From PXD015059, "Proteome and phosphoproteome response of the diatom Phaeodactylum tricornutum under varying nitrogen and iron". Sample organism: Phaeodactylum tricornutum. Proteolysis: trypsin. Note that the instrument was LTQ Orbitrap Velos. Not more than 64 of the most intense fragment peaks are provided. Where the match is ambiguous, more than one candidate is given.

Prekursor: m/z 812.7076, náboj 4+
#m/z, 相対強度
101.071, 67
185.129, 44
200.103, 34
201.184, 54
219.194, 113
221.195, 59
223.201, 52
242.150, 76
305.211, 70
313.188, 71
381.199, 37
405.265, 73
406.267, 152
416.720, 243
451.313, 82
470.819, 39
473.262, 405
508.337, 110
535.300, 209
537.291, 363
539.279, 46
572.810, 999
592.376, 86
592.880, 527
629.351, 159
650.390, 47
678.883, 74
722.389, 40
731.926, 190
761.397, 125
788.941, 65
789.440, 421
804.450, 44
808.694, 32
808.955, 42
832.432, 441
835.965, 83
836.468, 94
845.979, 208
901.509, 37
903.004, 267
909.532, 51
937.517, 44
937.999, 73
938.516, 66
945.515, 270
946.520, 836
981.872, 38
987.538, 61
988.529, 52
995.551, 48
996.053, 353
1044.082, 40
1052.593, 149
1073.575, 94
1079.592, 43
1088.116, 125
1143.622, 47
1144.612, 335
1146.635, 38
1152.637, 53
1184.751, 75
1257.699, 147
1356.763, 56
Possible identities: none found
Neutral mass: 3246.801 Da